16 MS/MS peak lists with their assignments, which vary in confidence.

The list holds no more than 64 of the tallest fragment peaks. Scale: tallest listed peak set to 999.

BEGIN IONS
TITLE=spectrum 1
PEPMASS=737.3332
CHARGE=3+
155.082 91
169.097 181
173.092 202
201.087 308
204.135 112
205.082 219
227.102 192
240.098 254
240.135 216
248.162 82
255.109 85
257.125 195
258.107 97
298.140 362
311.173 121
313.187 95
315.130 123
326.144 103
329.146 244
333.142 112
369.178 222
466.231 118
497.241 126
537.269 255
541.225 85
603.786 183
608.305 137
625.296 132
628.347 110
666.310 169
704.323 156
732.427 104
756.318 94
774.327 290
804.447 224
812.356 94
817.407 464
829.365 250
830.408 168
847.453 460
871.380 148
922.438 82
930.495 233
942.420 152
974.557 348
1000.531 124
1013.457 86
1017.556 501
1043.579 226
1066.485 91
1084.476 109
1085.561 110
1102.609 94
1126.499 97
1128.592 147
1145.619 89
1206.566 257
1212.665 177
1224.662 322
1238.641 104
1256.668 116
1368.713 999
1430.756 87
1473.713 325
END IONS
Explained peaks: y2+ 205.082, y3+ 333.142, y8+ 829.365, y11+ 1126.499, b2+ 201.087, b7+ 774.327, b8+ 871.380, b9+ 942.420, b10+ 1013.457, y3-H2O+ 315.130, b5-H2O+ 541.225, b7-H2O+ 756.318, b11-H2O+ 1066.485, a2+ 173.092, PAA internal 240.135, APE internal 298.140, PAAA internal 311.173, AEQ internal 329.146, AAPE internal 369.178, PEAPA internal 466.231, PAAAPE internal 537.269, PAAEQQ internal 625.296
Shortlist:
1. EATEQSQPAAAPEAPAAEQQGE, probability 90%
Theoretical neutral mass: 2208.9771 Da
Stretches of unproven order: E1-A2, T3-Q7, P12-A14, P15-Q19, G21-E22

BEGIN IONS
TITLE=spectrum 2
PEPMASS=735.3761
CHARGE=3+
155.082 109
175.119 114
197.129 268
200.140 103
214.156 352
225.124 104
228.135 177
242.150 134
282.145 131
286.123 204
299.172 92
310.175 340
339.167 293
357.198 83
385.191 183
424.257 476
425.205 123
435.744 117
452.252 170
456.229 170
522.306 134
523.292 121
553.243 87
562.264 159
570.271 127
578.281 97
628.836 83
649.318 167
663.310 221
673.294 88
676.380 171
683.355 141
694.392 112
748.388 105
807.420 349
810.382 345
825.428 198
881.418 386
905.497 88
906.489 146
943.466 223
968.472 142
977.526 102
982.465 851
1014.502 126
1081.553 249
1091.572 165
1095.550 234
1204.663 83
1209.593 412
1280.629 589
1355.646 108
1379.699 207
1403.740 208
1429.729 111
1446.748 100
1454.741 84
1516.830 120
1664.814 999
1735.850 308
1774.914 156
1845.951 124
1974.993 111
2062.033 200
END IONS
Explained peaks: y2+ 310.175, y3+ 425.205, y4+ 562.264, y5+ 663.310, y6+ 810.382, y7+ 881.418, y8+ 982.465, y9+ 1095.550, y10+ 1209.593, y11+ 1280.629, y12+ 1379.699, y15+ 1664.814, y16+ 1735.850, b2+ 242.150, b3+ 299.172, b8+ 694.392, b9+ 825.428, b2-NH3+ 225.124, b3-NH3+ 282.145, b4-NH3+ 339.167, b5-NH3+ 452.252, b6-H2O+ 522.306, b6-NH3+ 523.292, b8-H2O+ 676.380, b9-H2O+ 807.420, b10-H2O+ 906.489, b11-H2O+ 977.526, b12-H2O+ 1091.572, b13-H2O+ 1204.663, a2+ 214.156, PG internal 155.082, NL-CO internal 200.140, NL internal 228.135, PGM internal 286.123, PGMV internal 385.191, PGMVA internal 456.229, PGMVAN internal 570.271
Shortlist:
1. QLGGIAPGMVANLTAFTHDYK, probability 99%
Theoretical neutral mass: 2203.1096 Da
Stretches of unproven order: Q1-L2, G4-I5, P7-G8, Y20-K21

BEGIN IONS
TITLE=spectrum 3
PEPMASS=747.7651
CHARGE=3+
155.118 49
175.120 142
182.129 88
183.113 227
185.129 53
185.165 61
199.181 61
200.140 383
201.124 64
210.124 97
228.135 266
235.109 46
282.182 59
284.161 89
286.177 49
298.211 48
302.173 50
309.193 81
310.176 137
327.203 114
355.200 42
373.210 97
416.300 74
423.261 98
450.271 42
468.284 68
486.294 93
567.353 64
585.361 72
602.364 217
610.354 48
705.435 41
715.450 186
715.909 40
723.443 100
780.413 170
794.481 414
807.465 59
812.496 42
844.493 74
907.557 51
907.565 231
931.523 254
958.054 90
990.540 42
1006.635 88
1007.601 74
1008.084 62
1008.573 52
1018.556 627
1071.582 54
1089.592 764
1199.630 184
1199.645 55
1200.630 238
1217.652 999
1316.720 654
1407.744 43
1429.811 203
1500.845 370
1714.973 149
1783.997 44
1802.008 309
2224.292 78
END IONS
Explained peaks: y1+ 175.120, y3+ 416.300, y5+ 602.364, y6+ 715.450, y7+ 844.493, y8+ 931.523, y9+ 1018.556, y10+ 1089.592, y11+ 1217.652, y12+ 1316.720, y13+ 1429.811, y14+ 1500.845, y15++ 807.465, y16+ 1714.973, y17+ 1802.008, y18++ 958.054, b2+ 228.135, b3+ 327.203, b8+ 812.496, y10-H2O+ 1071.582, y11-H2O+ 1199.645, y11-NH3+ 1200.630, y17-H2O+ 1783.997, b2-H2O+ 210.124, b3-H2O+ 309.193, b3-NH3+ 310.176, b4-NH3+ 423.261, b6-H2O+ 610.354, b7-H2O+ 723.443, b8-H2O+ 794.481, b9-H2O+ 907.557, b10-H2O+ 1006.635, a2+ 200.140, LS-H2O internal 183.113, LA internal 185.129, LS internal 201.124, LST-H2O internal 284.161, TLA internal 286.177, LAL internal 298.211, LST internal 302.173, STLA internal 373.210
Shortlist:
1. QVVLSTLALVQASSELGELKR, probability 99%
Theoretical neutral mass: 2240.2740 Da
Stretches of unproven order: Q1-V2, G17-E18, L19-K20

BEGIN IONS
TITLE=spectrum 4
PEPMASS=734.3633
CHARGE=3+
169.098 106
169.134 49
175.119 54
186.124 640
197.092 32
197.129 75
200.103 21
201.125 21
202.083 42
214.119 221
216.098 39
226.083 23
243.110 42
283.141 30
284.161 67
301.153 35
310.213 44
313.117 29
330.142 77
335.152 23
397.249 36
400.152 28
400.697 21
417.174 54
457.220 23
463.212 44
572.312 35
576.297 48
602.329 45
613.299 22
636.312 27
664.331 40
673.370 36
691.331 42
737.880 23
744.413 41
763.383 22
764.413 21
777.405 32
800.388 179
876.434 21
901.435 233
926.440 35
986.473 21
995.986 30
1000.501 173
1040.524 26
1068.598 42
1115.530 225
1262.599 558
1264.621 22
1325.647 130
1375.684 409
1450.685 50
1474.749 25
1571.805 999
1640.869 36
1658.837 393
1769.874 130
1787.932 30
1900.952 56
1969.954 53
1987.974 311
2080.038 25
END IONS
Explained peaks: y1+ 175.119, y2+ 335.152, y3+ 463.212, y4+ 576.297, y6+ 800.388, y6++ 400.697, y7+ 901.435, y8+ 1000.501, y9+ 1115.530, y10+ 1262.599, y11+ 1375.684, y12+ 1474.749, y12++ 737.880, y13+ 1571.805, y14+ 1658.837, y16+ 1900.952, y17+ 1987.974, b2+ 214.119, b3+ 301.153, y13-H2O++ 777.405, y15-NH3+ 1769.874, y17-H2O+ 1969.954, b2-NH3+ 197.092, b3-H2O+ 283.141, a2+ 186.124, PV-CO internal 169.134, PV internal 197.129, VT internal 201.125, SN internal 202.083, QS internal 216.098, NQ internal 243.110, SPV internal 284.161, PVI internal 310.213, SNQ internal 330.142, SPVI internal 397.249, SNQS internal 417.174, PVIFD internal 572.312
Shortlist:
1. NVSNQSPVIFDVTHSLQC(cam)R, probability 99%
Theoretical neutral mass: 2200.0695 Da
Stretches of unproven order: N1-V2, N4-Q5, H14-S15

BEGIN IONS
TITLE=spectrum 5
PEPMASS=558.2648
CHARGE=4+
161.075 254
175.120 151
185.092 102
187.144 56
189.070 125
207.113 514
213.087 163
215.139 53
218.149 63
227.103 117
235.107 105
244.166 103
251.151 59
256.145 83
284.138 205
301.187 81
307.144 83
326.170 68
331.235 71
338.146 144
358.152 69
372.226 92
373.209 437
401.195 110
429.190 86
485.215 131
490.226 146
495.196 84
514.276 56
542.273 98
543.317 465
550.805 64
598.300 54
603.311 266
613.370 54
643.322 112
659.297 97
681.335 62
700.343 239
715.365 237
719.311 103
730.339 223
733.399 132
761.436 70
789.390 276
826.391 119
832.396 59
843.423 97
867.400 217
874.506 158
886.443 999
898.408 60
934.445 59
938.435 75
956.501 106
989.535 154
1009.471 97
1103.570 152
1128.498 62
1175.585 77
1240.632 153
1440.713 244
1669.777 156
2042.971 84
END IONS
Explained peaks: y3+ 373.209, y6+ 659.297, y8+ 867.400, y9+ 938.435, y10+ 1009.471, y14++ 700.343, y20+++ 681.335, b2+ 189.070, b7+ 730.339, a2+ 161.075
Shortlist:
1. GMAGYHLTFSGVAAHAGNDPEK, probability 90%
Theoretical neutral mass: 2229.0273 Da
Stretches of unproven order: G1-M2, A3-L7, F9-V12, H15-A16, G17-D19, P20-K22

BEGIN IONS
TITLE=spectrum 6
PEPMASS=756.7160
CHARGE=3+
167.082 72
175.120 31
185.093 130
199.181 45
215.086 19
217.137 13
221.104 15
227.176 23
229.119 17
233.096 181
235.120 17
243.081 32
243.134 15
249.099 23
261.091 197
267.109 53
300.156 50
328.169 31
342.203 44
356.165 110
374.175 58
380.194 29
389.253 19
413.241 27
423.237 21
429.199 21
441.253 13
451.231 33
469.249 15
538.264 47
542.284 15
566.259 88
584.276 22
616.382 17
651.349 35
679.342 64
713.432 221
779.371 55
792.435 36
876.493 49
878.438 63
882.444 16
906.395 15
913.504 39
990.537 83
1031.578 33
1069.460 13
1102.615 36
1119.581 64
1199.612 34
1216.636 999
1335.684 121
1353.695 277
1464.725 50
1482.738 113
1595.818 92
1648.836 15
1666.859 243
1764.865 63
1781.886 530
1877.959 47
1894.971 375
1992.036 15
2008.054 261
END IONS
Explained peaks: y1+ 175.120, y3+ 389.253, y5+ 616.382, y6+ 713.432, y7+ 876.493, y8+ 990.537, y9+ 1119.581, y10+ 1216.636, y11+ 1353.695, y12+ 1482.738, y13+ 1595.818, y14+ 1666.859, y15+ 1781.886, y16+ 1894.971, y17+ 2008.054, b2+ 261.091, b3+ 374.175, y10-NH3+ 1199.612, y11-H2O+ 1335.684, y12-H2O+ 1464.725, y14-H2O+ 1648.836, y15-NH3+ 1764.865, y15-H2O++ 882.444, y16-NH3+ 1877.959, b2-H2O+ 243.081, b3-H2O+ 356.165, b4-H2O+ 469.249, b5-H2O+ 584.276, a2+ 233.096, LL-CO internal 199.181, LL internal 227.176, LD internal 229.119, HP internal 235.120, IE internal 243.134, EH-H2O internal 249.099, EH internal 267.109, LDA internal 300.156, LLD internal 342.203, IEH internal 380.194, LLDA internal 413.241, DAIE internal 429.199, AIEH internal 451.231
Shortlist:
1. EMLLDAIEHPENYPNLTIR, probability 99%
Theoretical neutral mass: 2267.1256 Da
Stretches of unproven order: E1-M2, N15-L16, T17-I18

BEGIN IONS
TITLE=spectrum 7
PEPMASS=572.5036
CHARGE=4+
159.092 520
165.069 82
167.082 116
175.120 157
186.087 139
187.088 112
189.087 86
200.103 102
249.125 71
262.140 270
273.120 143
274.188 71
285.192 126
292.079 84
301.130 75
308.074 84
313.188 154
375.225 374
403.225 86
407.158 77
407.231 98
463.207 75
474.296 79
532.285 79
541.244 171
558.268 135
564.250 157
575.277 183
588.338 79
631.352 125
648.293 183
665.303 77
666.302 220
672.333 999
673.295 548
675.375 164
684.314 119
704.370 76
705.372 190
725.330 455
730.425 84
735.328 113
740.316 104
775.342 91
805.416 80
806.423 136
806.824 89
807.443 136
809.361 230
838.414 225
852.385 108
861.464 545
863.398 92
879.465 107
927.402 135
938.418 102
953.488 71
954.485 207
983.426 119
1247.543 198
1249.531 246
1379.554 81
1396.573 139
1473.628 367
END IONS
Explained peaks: y2+ 262.140, y3+ 375.225, y4+ 474.296, y5+ 588.338, y6+ 675.375, b5+ 558.268, b6+ 673.295, b8+ 983.426, b10+ 1249.531, b11+ 1396.573, b13++ 806.824, y12-H2O++ 725.330, b5-NH3+ 541.244, b11-NH3+ 1379.554, b12-H2O++ 740.316
Shortlist:
1. TREGNDFYHEM(ox)TDSNVLDK, probability 99%
Theoretical neutral mass: 2285.9859 Da
Stretches of unproven order: T1-N5, F7-Y8, H9-E10, T12-D13, D18-K19

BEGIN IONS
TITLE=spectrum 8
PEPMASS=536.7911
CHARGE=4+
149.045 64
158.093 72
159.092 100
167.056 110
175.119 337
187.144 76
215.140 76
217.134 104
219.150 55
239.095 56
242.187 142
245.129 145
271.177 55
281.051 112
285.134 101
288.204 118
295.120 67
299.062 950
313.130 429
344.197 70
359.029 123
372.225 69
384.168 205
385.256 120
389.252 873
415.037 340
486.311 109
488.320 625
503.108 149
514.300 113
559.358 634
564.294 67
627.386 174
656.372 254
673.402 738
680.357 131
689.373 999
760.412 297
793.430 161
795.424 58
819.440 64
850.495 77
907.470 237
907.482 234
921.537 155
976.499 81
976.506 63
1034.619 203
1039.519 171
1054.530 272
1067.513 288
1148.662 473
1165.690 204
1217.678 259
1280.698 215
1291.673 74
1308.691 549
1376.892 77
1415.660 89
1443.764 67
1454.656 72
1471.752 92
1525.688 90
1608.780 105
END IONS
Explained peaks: y1+ 175.119, y2+ 288.204, y3+ 389.252, y4+ 488.320, y5+ 559.358, y6+ 673.402, b2+ 242.187, b4+ 486.311, b8+ 850.495, b9+ 921.537, b10+ 1034.619, b11+ 1148.662, b12+ 1308.691, b13+ 1471.752, y1-NH3+ 158.093, y2-NH3+ 271.177, y3-NH3+ 372.225, y6-NH3+ 656.372, y7-NH3+ 819.440, b12-NH3+ 1291.673, a12+ 1280.698, a13+ 1443.764, TL-CO internal 187.144, TL internal 215.140, PF-CO internal 217.134, PF internal 245.129, PFV internal 344.197
Shortlist:
1. KLPFVAGHALNC(cam)YNAVTLR, probability 99%
Theoretical neutral mass: 2143.1361 Da
Stretches of unproven order: K1-L2, P3-F4, V5-H8

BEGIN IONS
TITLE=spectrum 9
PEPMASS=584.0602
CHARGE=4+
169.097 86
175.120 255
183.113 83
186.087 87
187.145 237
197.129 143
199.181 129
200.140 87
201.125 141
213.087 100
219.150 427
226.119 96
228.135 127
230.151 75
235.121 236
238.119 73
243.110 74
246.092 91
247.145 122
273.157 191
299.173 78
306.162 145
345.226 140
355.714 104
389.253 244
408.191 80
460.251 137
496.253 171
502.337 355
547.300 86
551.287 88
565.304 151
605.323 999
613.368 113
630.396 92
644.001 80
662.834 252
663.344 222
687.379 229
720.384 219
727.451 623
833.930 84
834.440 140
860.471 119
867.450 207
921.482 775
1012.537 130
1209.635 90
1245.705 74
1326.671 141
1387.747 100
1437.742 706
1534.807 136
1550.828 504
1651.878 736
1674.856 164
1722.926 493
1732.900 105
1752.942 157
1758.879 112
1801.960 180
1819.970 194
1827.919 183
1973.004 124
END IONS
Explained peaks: y1+ 175.120, y2+ 306.162, y7+ 867.450, y9+ 1209.635, y9++ 605.323, y10++ 662.834, y11+ 1437.742, y12+ 1550.828, y13+ 1651.878, y14+ 1722.926, y15+ 1819.970, b2+ 243.110, b19+++ 720.384, y15-H2O+ 1801.960, b5-H2O+ 496.253, AP internal 169.097, LS-H2O internal 183.113, PV internal 197.129, NL-CO internal 200.140, LS internal 201.125, NL internal 228.135
Shortlist:
1. QNLSAPATLIDWRPVVHEMR, probability 99%
Theoretical neutral mass: 2332.2110 Da
Stretches of unproven order: Q1-N2, L3-A5, W12-R13, P14-E18

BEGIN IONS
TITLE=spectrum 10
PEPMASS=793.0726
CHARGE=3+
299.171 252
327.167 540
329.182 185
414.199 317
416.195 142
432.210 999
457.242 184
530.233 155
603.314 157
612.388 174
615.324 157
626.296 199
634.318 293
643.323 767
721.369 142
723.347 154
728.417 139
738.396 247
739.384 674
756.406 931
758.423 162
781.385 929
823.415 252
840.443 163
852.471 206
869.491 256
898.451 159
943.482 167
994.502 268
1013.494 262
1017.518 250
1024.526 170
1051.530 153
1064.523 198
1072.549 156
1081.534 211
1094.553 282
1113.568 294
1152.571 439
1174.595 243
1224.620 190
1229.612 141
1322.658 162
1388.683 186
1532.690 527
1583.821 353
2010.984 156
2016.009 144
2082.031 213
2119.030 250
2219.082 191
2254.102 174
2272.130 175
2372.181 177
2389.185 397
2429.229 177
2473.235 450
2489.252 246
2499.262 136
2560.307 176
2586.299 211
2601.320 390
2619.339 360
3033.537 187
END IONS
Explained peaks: y6+ 634.318, y7+ 781.385, y9+ 994.502, y10+ 1081.534, y11+ 1152.571, b11+ 1013.494, b12-H2O+ 1094.553, NGIE internal 414.199
Shortlist:
1. ATLAANGIEGDVIASNVFSDVTGR, probability 90%
Theoretical neutral mass: 2376.1921 Da
Stretches of unproven order: A1-D11, V12-I13, N16-V17, S19-R24

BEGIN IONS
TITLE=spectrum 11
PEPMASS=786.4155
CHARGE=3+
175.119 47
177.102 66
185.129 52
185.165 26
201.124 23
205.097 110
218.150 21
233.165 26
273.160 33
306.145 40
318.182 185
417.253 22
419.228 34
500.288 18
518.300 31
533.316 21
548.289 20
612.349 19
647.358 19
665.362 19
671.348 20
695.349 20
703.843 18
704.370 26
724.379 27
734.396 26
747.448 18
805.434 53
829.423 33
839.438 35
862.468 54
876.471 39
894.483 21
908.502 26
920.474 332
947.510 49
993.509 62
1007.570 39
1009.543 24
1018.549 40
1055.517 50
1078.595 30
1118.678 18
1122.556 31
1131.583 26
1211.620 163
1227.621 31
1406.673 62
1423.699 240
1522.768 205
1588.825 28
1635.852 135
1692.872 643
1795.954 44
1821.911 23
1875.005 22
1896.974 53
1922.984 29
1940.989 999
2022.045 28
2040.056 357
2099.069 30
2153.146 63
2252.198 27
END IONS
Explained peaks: y1+ 175.119, y5+ 671.348, y7+ 829.423, y9+ 1055.517, y10+ 1211.620, y12+ 1423.699, y13+ 1522.768, y14+ 1635.852, y15+ 1692.872, y16++ 920.474, y17+ 1940.989, y18+ 2040.056, y19+ 2153.146, b2+ 205.097, b3+ 318.182, b4+ 417.253, b5+ 518.300, b6+ 665.362, y12-NH3+ 1406.673, y12-NH3++ 703.843, y17-H2O+ 1922.984, y18-H2O+ 2022.045, b5-H2O+ 500.288, b6-H2O+ 647.358, a2+ 177.102, VT internal 201.124, TFG internal 306.145, TFGI internal 419.228
Shortlist:
1. GFLVTFGIVPDRPETGYGYIR, probability 99%
Theoretical neutral mass: 2356.2216 Da
Stretches of unproven order: G1-F2, P10-D11, P13-E14, T15-G16, Y17-I20

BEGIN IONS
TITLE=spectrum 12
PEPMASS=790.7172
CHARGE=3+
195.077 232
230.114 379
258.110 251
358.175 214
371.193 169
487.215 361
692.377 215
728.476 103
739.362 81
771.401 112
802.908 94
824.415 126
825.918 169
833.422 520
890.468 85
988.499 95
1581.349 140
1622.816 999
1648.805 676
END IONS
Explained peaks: y14++ 771.401, b2+ 258.110, b5+ 487.215, a2+ 230.114, QAGT internal 358.175
Shortlist:
1. EQAGTAVGDM(ox)LAFGIVAQSFADR, probability 60%
2. something else, probability 40%

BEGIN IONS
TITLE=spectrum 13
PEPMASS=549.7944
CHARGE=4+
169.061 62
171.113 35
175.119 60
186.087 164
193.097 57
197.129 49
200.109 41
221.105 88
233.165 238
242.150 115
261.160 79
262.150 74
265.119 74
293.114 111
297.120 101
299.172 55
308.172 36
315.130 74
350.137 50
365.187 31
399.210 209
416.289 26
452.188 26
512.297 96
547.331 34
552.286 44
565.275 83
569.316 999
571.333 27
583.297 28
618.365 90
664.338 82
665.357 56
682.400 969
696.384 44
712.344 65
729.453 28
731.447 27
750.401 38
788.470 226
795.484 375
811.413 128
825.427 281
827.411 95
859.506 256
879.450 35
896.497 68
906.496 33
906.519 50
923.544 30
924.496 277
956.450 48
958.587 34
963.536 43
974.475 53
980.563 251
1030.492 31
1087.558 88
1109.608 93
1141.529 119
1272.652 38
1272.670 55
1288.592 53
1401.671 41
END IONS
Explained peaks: y1+ 175.119, y2+ 262.150, y3+ 399.210, y3++ 200.109, y4+ 512.297, y5+ 569.316, y6+ 682.400, y7+ 795.484, y8+ 923.544, y9+ 980.563, y10+ 1109.608, y11+ 1272.670, b2+ 261.160, b7+ 696.384, b8+ 825.427, b9+ 924.496, b10+ 1087.558, b13+ 1401.671, y5-NH3+ 552.286, y8-NH3+ 906.519, y9-NH3+ 963.536, a2+ 233.165, a9+ 896.497, LG internal 171.113, GQ internal 186.087, QI internal 242.150, YE-CO internal 265.119, YE internal 293.114, EGQ-H2O internal 297.120, GQI internal 299.172, LGH internal 308.172, EGQ internal 315.130, YEG internal 350.137
Shortlist:
1. LFLGHGAEVYEGQIIGIHSR, probability 99%
Theoretical neutral mass: 2195.1487 Da
Stretches of unproven order: L1-F2, L3-A7

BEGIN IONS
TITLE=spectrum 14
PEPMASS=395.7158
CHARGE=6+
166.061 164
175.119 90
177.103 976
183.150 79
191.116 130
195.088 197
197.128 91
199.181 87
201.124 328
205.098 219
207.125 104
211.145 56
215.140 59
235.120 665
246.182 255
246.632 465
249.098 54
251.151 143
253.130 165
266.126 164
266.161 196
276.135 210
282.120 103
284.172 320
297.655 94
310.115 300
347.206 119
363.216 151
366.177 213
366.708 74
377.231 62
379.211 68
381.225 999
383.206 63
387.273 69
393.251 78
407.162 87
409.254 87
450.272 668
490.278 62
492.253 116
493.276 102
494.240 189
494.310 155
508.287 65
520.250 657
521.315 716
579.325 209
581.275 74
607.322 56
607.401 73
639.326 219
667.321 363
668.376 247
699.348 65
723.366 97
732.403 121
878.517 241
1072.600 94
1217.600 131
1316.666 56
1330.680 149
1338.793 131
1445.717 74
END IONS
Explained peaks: y2+ 284.172, y3+ 381.225, y3++ 191.116, y4+ 494.310, b2+ 205.098, y2-H2O+ 266.161, y3-H2O+ 363.216, y11-H2O+ 1338.793, a2+ 177.103, DIH internal 366.177, IHQ internal 379.211, IHEL internal 493.276, DIHQ internal 494.240, EKIH internal 508.287
Shortlist:
1. GFDIHQLSDEKIHELIIPHK, probability 90%
Theoretical neutral mass: 2368.2539 Da
Stretches of unproven order: G1-F2, D3-I16, H19-K20

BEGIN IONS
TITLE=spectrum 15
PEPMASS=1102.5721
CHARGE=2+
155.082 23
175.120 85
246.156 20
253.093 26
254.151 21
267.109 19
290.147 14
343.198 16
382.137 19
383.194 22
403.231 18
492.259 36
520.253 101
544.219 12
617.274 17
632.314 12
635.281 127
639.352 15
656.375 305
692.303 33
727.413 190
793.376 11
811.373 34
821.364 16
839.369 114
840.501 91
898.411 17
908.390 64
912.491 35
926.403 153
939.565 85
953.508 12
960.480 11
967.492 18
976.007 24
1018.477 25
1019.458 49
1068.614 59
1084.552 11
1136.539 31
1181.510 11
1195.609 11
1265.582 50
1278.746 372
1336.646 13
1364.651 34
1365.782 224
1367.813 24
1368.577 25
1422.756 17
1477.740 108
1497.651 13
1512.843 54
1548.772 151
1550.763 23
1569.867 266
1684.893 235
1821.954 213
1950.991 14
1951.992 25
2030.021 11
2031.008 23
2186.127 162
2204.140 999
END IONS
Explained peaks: y1+ 175.120, y2+ 290.147, y3+ 403.231, y6+ 656.375, y7+ 727.413, y8+ 840.501, y9+ 939.565, y10+ 1068.614, y12+ 1278.746, y13+ 1365.782, y14+ 1512.843, y15+ 1569.867, y16+ 1684.893, y17+ 1821.954, y18+ 1950.991, y18++ 976.007, b2+ 155.082, b3+ 254.151, b4+ 383.194, b5+ 520.253, b6+ 635.281, b7+ 692.303, b8+ 839.369, b9+ 926.403, b11+ 1136.539, b12+ 1265.582, b13+ 1364.651, b14+ 1477.740, b15+ 1548.772, b20+ 2030.021, y6-NH3+ 639.352, y18-NH3++ 967.492, b6-H2O+ 617.274, b8-H2O+ 821.364, b9-H2O+ 908.390, a5+ 492.259, a8+ 811.373, a9+ 898.411, p+ 2204.140, HD internal 253.093, EH internal 267.109, EHD internal 382.137, y18+ 13C 1951.992, b20+ 13C 2031.008
Shortlist:
1. GPVEHDGFSPIEVIAPGVIDR, probability 99%
Theoretical neutral mass: 2203.1273 Da
Stretches of unproven order: G1-P2, P10-I11, P16-V18

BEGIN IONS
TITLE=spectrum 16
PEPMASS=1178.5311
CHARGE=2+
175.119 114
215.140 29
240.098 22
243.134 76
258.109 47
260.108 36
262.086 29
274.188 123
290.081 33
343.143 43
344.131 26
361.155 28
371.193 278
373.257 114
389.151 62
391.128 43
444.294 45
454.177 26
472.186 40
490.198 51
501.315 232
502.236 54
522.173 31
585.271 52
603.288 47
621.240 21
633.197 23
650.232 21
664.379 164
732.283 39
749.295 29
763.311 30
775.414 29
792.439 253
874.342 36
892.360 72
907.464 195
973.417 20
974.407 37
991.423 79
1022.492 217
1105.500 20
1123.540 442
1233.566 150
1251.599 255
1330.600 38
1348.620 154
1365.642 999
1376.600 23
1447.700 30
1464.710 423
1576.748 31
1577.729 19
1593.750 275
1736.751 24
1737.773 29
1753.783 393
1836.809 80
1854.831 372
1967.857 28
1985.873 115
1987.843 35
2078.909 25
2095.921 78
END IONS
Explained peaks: y1+ 175.119, y2+ 274.188, y3+ 373.257, y4+ 444.294, y5+ 501.315, y6+ 664.379, y7+ 792.439, y8+ 907.464, y9+ 1022.492, y10+ 1123.540, y11+ 1251.599, y12+ 1365.642, y13+ 1464.710, y14+ 1593.750, y15+ 1753.783, y16+ 1854.831, y17+ 1985.873, b2+ 243.134, b3+ 371.193, b4+ 502.236, b6+ 763.311, b7+ 892.360, b8+ 991.423, y7-NH3+ 775.414, y12-NH3+ 1348.620, y15-NH3+ 1736.751, y16-H2O+ 1836.809, y17-H2O+ 1967.857, y18-H2O+ 2095.921, b5-H2O+ 585.271, b7-H2O+ 874.342, b8-H2O+ 973.417, b8-NH3+ 974.407, a2+ 215.140, EQ-H2O internal 240.098, EQ internal 258.109, QM internal 260.108, TC(cam) internal 262.086, C(cam)E internal 290.081, QMT-H2O internal 343.143, QMT internal 361.155, EQM internal 389.151, TC(cam)E internal 391.128, EQMT internal 490.198, MTC(cam)E internal 522.173
Shortlist:
1. IEQMTC(cam)EVNQTDDQYGAVVR, probability 99%
Theoretical neutral mass: 2355.0471 Da
Stretches of unproven order: I1-E2

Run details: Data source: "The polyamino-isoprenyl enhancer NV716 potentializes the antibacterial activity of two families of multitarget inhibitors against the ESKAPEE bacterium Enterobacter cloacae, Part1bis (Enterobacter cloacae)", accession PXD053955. The sample is from Enterobacter cloacae. Peptides were generated by digestion with trypsin. The instrument was Q Exactive Plus. Fragments with a clear isotope pattern were recalculated as singly charged ions.